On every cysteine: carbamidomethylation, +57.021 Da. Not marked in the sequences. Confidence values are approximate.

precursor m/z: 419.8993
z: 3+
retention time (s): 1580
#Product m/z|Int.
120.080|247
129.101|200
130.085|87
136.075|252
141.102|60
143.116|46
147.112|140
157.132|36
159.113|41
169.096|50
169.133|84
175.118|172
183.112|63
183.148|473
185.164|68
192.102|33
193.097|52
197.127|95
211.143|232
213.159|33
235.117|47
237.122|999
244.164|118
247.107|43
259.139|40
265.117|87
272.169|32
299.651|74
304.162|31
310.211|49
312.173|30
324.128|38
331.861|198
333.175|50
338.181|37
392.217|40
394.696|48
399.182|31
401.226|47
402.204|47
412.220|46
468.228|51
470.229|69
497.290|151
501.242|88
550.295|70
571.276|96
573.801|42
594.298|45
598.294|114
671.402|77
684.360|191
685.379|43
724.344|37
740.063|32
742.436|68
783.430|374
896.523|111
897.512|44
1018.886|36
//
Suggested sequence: TYPIVITHGEK [99%]
Modified residues: none; Monoisotopic mass: 1256.6765 Da; Share of listed intensity explained: 63%; Bonds covered: 8 of 10; Protein: Inhibitor of nuclear factor kappa-B kinase epsilon subunit homolog 1 (ikke-1, P32742); Location: 8-18; Species: Caenorhabditis elegans; Observed mass: 1256.676 Da; Residues the ladder does not order: T1-Y2, G9-E10
Assigned peaks: 129.101: y1-18, 130.085: y1-17, 136.075: Imm-Y, 147.112: y1, 183.148: int(PI-28), 185.164: int(IV-28), 211.143: int(PI), 213.159: int(IV), 237.122: a2, 247.107: b2-18, 265.117: b2, 310.211: int(PIV), 324.128: int(HGE), 331.861: y9^3, 333.175: y3, 392.217: y7^2, 470.229: y4, 497.290: y9^2, 571.276: y5, 684.360: y6, 783.430: y7, 896.523: y8

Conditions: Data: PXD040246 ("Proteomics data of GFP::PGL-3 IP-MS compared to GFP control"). The sample analysed here came from Caenorhabditis elegans. Experimental condition: material: embryos; treatment: heat stress (26 °C); extract: GFP-Trap immunoprecipitation. Proteins were proteolysed with trypsin. Fragmentation by HCD; spectra measured on Orbitrap Exploris 480.